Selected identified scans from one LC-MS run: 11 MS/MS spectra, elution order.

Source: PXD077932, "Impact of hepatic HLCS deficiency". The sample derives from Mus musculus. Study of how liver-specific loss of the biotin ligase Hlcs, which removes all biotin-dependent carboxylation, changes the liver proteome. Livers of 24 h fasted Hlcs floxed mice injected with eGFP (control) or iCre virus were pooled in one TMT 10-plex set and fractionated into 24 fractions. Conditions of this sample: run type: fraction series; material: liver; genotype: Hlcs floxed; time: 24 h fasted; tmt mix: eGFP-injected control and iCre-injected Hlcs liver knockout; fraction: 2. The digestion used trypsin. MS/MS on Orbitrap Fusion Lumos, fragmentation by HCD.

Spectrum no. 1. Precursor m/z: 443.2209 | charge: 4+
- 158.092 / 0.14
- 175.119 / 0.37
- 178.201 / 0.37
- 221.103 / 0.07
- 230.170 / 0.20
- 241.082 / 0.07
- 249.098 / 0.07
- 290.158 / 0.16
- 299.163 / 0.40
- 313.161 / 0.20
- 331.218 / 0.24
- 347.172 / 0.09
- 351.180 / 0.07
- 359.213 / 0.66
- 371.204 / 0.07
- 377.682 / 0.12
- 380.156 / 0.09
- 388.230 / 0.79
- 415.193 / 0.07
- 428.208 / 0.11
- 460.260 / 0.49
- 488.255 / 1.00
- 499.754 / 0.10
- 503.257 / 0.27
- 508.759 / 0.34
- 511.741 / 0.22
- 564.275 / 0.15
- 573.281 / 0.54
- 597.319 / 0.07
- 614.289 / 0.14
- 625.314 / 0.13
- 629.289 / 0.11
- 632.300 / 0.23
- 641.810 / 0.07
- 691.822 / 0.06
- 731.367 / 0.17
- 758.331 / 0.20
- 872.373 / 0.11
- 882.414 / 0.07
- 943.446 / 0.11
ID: [TMT6plex]-EEHEERVEDGGVR
Reliability: confident, 99%
Calculated mass: 1768.8543 Da
From protein: Solute carrier family 4 (anion exchanger), member 1, adaptor protein (Slc4a1ap, E9PX68)
Organism: Mus musculus
Peaks accounted for:
175.119 → y1 +R
388.230 → y4 +GGV
503.257 → y5 +D
632.300 → y6 +E
731.367 → y7 +V
508.759 → y9²⁺ +ER
573.281 → y10²⁺ +E
641.810 → y11²⁺ +H
428.208 → y11³⁺
359.213 → b1 +[TMT6plex]-E
488.255 → b2 +E
625.314 → b3 +H
313.161 → b3²⁺
377.682 → b4²⁺ +E
347.172 → b6³⁺ +ER
691.822 → b9²⁺ +VED
158.092 → y1-NH3
371.204 → y4-NH3
614.289 → y6-H2O
499.754 → y9-H2O²⁺
564.275 → y10-H2O²⁺
511.741 → b6-NH3²⁺
331.218 → a1
460.260 → a2
597.319 → a3
415.193 → internal-EER
230.170 → whole tag

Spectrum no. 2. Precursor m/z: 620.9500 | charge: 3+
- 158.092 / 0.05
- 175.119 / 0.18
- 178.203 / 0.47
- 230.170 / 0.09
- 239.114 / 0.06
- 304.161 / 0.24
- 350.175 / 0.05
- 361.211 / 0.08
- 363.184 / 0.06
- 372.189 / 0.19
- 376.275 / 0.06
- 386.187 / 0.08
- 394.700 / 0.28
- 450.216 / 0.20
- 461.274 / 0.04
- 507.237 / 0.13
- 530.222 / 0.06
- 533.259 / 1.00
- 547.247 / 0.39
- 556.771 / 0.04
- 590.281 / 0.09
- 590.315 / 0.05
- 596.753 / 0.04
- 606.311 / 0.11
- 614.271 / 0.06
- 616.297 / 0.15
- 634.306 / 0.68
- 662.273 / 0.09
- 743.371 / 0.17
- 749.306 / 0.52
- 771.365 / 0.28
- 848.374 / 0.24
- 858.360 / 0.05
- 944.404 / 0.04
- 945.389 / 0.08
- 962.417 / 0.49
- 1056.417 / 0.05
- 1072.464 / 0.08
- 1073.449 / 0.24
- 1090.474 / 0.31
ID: [TMT6plex]-MGDTHQNVSDNEER
Reliability: confident, 99%
Calculated mass: 1859.8271 Da
From protein: E3 ubiquitin-protein ligase TRIM21 (Trim21, Q3U7K7)
Organism: Mus musculus
Peaks accounted for:
175.119 → y1 +R
304.161 → y2 +E
547.247 → y4 +NE
662.273 → y5 +D
749.306 → y6 +S
848.374 → y7 +V
962.417 → y8 +N
1090.474 → y9 +Q
614.271 → y10²⁺ +H
361.211 → b1 +[TMT6plex]-M
533.259 → b3 +GD
634.306 → b4 +T
771.365 → b5 +H
386.187 → b5²⁺
450.216 → b6²⁺ +Q
507.237 → b7²⁺ +N
556.771 → b8²⁺ +V
158.092 → y1-NH3
530.222 → y4-NH3
944.404 → y8-H2O
945.389 → y8-NH3
1072.464 → y9-H2O
1073.449 → y9-NH3
616.297 → b4-H2O
606.311 → a4
743.371 → a5
239.114 → internal-TH
230.170 → whole tag

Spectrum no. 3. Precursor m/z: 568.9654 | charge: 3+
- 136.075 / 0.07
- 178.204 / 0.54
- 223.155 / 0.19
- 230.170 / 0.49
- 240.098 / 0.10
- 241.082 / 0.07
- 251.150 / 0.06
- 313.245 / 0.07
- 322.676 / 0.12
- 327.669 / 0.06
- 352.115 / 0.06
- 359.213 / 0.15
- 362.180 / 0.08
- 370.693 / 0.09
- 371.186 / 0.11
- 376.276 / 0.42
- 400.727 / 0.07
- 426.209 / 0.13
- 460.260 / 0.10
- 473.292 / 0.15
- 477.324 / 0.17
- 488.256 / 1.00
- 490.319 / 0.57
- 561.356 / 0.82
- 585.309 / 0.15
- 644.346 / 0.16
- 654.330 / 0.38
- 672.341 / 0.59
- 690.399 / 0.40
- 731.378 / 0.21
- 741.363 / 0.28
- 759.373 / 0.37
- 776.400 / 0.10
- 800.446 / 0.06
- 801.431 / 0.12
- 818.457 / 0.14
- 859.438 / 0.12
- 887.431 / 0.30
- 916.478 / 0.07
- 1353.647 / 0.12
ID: [TMT6plex]-EEPSSQQEANK[TMT6plex]
Reliability: confident, 99%
Calculated mass: 1703.8732 Da
From protein: Sodium/hydrogen exchanger 9 (Slc9a9, Q8BZ00)
Organism: Mus musculus
Peaks accounted for:
376.276 → y1 +K[TMT6plex]
490.319 → y2 +N
561.356 → y3 +A
690.399 → y4 +E
818.457 → y5 +Q
359.213 → b1 +[TMT6plex]-E
488.256 → b2 +E
585.309 → b3 +P
672.341 → b4 +S
759.373 → b5 +S
887.431 → b6 +Q
473.292 → y2-NH3
800.446 → y5-H2O
801.431 → y5-NH3
400.727 → y5-H2O²⁺
654.330 → b4-H2O
741.363 → b5-H2O
460.260 → a2
644.346 → a4
731.378 → a5
859.438 → a6
230.170 → whole tag

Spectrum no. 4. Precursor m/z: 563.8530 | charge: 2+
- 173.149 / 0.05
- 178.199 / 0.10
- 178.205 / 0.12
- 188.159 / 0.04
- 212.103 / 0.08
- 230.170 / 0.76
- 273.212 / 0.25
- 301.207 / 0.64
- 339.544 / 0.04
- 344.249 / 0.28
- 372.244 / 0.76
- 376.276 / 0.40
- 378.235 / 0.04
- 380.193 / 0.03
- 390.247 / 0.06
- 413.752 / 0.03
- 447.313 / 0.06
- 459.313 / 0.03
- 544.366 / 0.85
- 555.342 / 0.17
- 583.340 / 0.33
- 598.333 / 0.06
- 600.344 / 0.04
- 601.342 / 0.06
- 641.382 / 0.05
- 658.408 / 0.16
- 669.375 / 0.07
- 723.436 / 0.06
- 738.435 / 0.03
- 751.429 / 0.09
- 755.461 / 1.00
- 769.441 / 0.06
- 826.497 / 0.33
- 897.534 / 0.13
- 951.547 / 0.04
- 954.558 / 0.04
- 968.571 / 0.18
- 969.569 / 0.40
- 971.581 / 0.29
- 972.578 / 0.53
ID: [TMT6plex]-AAPNPAK[TMT6plex]
Reliability: confident, 99%
Calculated mass: 1125.6912 Da
From protein: Double-stranded RNA-binding protein Staufen homolog 1 (Stau1, Q9Z108)
Organism: Mus musculus
Peaks accounted for:
376.276 → y1 +K[TMT6plex]
447.313 → y2 +A
544.366 → y3 +P
658.408 → y4 +N
755.461 → y5 +P
378.235 → y5²⁺
826.497 → y6 +A
413.752 → y6²⁺
301.207 → b1 +[TMT6plex]-A
372.244 → b2 +A
583.340 → b4 +PN
751.429 → b6 +PA
641.382 → y4-NH3
738.435 → y5-NH3
273.212 → a1
344.249 → a2
723.436 → a6
555.342 → precursor-NH3²⁺
212.103 → internal-PN
380.193 → internal-APNP
230.170 → whole tag

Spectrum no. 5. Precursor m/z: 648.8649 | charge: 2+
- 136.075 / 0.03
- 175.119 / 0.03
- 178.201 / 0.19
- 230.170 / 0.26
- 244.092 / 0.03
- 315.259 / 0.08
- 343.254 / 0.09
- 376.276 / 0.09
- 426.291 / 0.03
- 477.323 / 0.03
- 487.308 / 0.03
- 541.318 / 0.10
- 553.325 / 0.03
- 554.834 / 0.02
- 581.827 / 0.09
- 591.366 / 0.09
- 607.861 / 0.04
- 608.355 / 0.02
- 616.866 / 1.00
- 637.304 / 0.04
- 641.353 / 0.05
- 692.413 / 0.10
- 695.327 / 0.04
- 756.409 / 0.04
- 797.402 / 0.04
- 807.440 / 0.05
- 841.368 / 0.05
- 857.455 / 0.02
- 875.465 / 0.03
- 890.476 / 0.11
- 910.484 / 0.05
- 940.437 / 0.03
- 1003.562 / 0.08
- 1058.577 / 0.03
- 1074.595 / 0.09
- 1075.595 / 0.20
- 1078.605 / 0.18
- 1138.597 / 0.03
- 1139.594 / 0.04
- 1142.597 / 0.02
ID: [TMT6plex]-LM[Oxidation]DTNTK[TMT6plex]
Reliability: probable, 90%
Calculated mass: 1295.7161 Da
From protein: Serine/threonine-protein kinase mTOR (Mtor, Q9JLN9)
Organism: Mus musculus
Peaks accounted for:
376.276 → y1 +K[TMT6plex]
477.323 → y2 +T
591.366 → y3 +N
692.413 → y4 +T
807.440 → y5 +D
343.254 → b1 +[TMT6plex]-L
890.476 → y6-CH4SO
426.291 → b2-CH4SO
541.318 → b3-CH4SO
756.409 → b5-CH4SO
857.455 → b6-CH4SO
315.259 → a1
616.866 → precursor-CH4SO²⁺
230.170 → whole tag

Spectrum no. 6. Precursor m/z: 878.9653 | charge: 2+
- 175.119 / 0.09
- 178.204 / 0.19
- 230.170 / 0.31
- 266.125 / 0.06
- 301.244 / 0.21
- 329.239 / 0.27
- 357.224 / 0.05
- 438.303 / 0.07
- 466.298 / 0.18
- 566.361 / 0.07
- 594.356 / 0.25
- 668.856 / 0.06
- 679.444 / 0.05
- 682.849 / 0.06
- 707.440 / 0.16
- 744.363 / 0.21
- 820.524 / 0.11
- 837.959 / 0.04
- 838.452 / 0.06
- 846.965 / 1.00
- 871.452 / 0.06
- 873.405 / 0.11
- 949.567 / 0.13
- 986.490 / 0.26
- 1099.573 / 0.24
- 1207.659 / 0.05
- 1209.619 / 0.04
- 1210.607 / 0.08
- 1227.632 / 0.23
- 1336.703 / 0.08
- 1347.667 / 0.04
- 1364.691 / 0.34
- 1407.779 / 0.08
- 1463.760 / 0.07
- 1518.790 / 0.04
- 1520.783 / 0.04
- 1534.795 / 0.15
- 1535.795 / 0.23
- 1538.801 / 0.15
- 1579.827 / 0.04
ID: [TMT6plex]-VHQILEGSNEVM[Oxidation]R
Reliability: confident, 99%
Calculated mass: 1755.9141 Da
From protein: Isobutyryl-CoA dehydrogenase, mitochondrial (Acad8, Q9D7B6)
Organism: Mus musculus
Peaks accounted for:
175.119 → y1 +R
329.239 → b1 +[TMT6plex]-V
466.298 → b2 +H
594.356 → b3 +Q
707.440 → b4 +I
820.524 → b5 +L
949.567 → b6 +E
1207.659 → b9 +GSN
1336.703 → b10 +E
668.856 → b10²⁺
357.224 → y3-CH4SO
744.363 → y7-CH4SO
873.405 → y8-CH4SO
986.490 → y9-CH4SO
1099.573 → y10-CH4SO
1227.632 → y11-CH4SO
1364.691 → y12-CH4SO
301.244 → a1
438.303 → a2
566.361 → a3
679.444 → a4
846.965 → precursor-CH4SO²⁺
230.170 → whole tag

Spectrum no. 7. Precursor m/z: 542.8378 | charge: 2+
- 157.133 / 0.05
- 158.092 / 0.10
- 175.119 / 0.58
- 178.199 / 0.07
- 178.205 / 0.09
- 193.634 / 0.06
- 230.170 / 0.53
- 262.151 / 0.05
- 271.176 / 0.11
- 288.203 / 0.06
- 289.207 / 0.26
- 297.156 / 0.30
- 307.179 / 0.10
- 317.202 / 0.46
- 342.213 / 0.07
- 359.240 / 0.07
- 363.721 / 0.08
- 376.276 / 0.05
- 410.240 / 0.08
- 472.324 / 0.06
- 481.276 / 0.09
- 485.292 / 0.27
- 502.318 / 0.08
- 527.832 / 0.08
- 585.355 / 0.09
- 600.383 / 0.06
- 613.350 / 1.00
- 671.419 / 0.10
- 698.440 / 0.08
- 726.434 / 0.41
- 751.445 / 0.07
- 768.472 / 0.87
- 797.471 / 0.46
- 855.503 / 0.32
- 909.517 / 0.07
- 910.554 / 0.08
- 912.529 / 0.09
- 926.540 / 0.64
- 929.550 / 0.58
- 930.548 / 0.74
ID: [TMT6plex]-SPAQIALR
Reliability: confident, 99%
Calculated mass: 1083.6603 Da
From protein: Aldo-keto reductase family 1, member C19 (Akr1c19, G3X9Y6)
Organism: Mus musculus
Peaks accounted for:
175.119 → y1 +R
288.203 → y2 +L
359.240 → y3 +A
472.324 → y4 +I
600.383 → y5 +Q
671.419 → y6 +A
768.472 → y7 +P
317.202 → b1 +[TMT6plex]-S
485.292 → b3 +PA
613.350 → b4 +Q
726.434 → b5 +I
797.471 → b6 +A
910.554 → b7 +L
158.092 → y1-NH3
271.176 → y2-NH3
342.213 → y3-NH3
751.445 → y7-NH3
289.207 → a1
585.355 → a4
698.440 → a5
297.156 → internal-PAQ
410.240 → internal-PAQI
481.276 → internal-PAQIA
230.170 → whole tag

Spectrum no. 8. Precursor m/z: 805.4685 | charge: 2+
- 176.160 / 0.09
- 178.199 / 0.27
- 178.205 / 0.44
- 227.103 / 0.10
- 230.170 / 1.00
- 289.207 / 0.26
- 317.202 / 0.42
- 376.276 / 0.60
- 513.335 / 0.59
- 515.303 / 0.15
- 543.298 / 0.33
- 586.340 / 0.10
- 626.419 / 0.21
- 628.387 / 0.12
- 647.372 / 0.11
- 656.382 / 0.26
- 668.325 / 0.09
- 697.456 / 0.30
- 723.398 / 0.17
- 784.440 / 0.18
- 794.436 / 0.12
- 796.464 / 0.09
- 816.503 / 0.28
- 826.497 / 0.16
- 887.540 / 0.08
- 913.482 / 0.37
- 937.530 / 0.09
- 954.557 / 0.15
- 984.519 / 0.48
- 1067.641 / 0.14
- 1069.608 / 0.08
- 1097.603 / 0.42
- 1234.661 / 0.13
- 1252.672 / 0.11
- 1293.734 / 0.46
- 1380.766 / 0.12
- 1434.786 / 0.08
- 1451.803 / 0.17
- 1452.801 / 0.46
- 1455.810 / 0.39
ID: [TMT6plex]-SPEIQEALHK[TMT6plex]
Reliability: confident, 99%
Calculated mass: 1608.9241 Da
From protein: Sterol 26-hydroxylase, mitochondrial (Cyp27a1, Q9DBG1)
Organism: Mus musculus
Peaks accounted for:
376.276 → y1 +K[TMT6plex]
513.335 → y2 +H
626.419 → y3 +L
697.456 → y4 +A
826.497 → y5 +E
954.557 → y6 +Q
1067.641 → y7 +I
1293.734 → y9 +PE
647.372 → y9²⁺
317.202 → b1 +[TMT6plex]-S
543.298 → b3 +PE
656.382 → b4 +I
784.440 → b5 +Q
913.482 → b6 +E
984.519 → b7 +A
1097.603 → b8 +L
1234.661 → b9 +H
937.530 → y6-NH3
289.207 → a1
515.303 → a3
628.387 → a4
1069.608 → a8
796.464 → precursor-H2O²⁺
227.103 → internal-PE
668.325 → internal-PEIQEA
230.170 → whole tag

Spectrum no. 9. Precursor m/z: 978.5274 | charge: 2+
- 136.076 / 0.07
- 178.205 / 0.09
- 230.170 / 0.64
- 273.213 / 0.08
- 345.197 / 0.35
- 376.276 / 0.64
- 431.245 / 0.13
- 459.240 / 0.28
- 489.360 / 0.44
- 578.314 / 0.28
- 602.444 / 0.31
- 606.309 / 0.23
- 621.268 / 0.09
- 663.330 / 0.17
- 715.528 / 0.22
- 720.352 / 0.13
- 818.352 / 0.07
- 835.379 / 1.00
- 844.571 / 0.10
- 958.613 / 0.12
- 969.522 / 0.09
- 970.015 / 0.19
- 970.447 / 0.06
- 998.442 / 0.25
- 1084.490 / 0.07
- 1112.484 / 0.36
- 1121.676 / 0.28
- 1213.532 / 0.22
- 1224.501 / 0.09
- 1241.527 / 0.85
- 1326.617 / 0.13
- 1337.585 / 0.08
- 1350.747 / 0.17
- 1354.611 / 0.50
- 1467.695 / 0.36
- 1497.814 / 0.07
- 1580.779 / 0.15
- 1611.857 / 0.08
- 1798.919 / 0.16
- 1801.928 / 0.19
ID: [TMT6plex]-DNFGGDYNELLLK[TMT6plex]
Reliability: confident, 99%
Calculated mass: 1955.0406 Da
From protein: Tryptophan 2,3-dioxygenase (Tdo2, P48776)
Organism: Mus musculus
Peaks accounted for:
376.276 → y1 +K[TMT6plex]
489.360 → y2 +L
602.444 → y3 +L
715.528 → y4 +L
844.571 → y5 +E
958.613 → y6 +N
1121.676 → y7 +Y
1350.747 → y10 +GGD
1497.814 → y11 +F
1611.857 → y12 +N
345.197 → b1 +[TMT6plex]-D
459.240 → b2 +N
606.309 → b3 +F
663.330 → b4 +G
720.352 → b5 +G
835.379 → b6 +D
998.442 → b7 +Y
1112.484 → b8 +N
1241.527 → b9 +E
1354.611 → b10 +L
1467.695 → b11 +L
1580.779 → b12 +L
818.352 → b6-NH3
1224.501 → b9-NH3
1337.585 → b10-NH3
431.245 → a2
578.314 → a3
970.447 → a7
1084.490 → a8
1213.532 → a9
1326.617 → a10
969.522 → precursor-H2O²⁺
970.015 → precursor-NH3²⁺
136.076 → immonium Y
230.170 → whole tag

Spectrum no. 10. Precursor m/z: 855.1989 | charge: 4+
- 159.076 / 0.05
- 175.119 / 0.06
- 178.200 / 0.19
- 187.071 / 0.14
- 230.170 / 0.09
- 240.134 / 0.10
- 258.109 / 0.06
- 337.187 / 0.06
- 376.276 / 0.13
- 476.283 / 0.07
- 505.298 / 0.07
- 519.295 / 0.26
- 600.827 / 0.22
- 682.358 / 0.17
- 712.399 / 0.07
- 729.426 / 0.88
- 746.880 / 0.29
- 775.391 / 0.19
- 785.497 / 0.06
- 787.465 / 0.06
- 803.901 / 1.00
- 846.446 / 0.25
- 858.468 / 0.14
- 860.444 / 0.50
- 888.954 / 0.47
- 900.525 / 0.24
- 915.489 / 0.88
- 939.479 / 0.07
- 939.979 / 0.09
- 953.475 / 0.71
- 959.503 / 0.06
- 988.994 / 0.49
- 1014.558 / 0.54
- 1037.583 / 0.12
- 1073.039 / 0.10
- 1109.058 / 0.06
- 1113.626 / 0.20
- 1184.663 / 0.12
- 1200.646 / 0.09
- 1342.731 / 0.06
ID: [TMT6plex]-ILTVEDHYYEGGIGEAVSAAVVGEPGVTVTR
Reliability: confident, 99%
Calculated mass: 3416.7667 Da
From protein: Transketolase (Tkt, P40142)
Organism: Mus musculus
Peaks accounted for:
175.119 → y1 +R
476.283 → y4 +TVT
729.426 → y7 +PGV
858.468 → y8 +E
915.489 → y9 +G
1014.558 → y10 +V
1113.626 → y11 +V
1184.663 → y12 +A
1342.731 → y14 +SA
785.497 → b5
900.525 → b6 +D
1037.583 → b7 +H
519.295 → b7²⁺
1200.646 → b8 +Y
600.827 → b8²⁺
682.358 → b9²⁺ +Y
746.880 → b10²⁺ +E
775.391 → b11²⁺ +G
803.901 → b12²⁺ +G
860.444 → b13²⁺ +I
888.954 → b14²⁺ +G
953.475 → b15²⁺ +E
988.994 → b16²⁺ +A
712.399 → y7-NH3
1073.039 → b18-H2O²⁺
159.076 → internal-SA
187.071 → internal-EG
258.109 → internal-GEA
230.170 → whole tag

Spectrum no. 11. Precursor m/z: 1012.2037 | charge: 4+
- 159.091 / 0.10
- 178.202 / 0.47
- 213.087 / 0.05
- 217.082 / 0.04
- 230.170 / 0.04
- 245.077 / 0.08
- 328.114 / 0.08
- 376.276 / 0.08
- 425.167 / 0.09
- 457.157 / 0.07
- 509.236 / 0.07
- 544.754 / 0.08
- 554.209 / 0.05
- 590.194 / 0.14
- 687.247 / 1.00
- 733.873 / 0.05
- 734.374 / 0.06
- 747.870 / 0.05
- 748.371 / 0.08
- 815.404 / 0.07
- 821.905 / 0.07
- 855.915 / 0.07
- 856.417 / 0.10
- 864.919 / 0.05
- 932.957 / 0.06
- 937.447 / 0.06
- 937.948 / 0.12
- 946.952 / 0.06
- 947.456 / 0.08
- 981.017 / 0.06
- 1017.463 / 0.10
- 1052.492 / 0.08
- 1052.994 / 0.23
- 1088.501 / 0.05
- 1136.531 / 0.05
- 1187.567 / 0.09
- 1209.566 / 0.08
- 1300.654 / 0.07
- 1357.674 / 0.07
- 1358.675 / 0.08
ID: [TMT6plex]-FWHDSDAVLGHFSYPDPSQWTDEELGIPPDDED
Reliability: probable, 90%
Calculated mass: 4044.7805 Da
From protein: NADH dehydrogenase [ubiquinone] 1 beta subcomplex subunit 2, mitochondrial (Ndufb2, Q9CPU2)
Organism: Mus musculus
Peaks accounted for:
590.194 → y5
687.247 → y6 +P
815.404 → b4
1017.463 → b6 +SD
509.236 → b6²⁺
1088.501 → b7 +A
544.754 → b7²⁺
1187.567 → b8 +V
1300.654 → b9 +L
1357.674 → b10 +G
747.870 → b11²⁺ +H
864.919 → b13²⁺ +FS
1052.492 → b16²⁺ +YPD
245.077 → y2-H2O
855.915 → b13-H2O²⁺
937.447 → b14-H2O²⁺
213.087 → internal-PD
217.082 → internal-TD
328.114 → internal-PDD
425.167 → internal-PPDD
457.157 → internal-PDDE
554.209 → internal-PPDDE
159.091 → immonium W
230.170 → whole tag
748.371 → b11²⁺ iso1
856.417 → b13-H2O²⁺ iso1
937.948 → b14-H2O²⁺ iso1
1358.675 → b10 iso1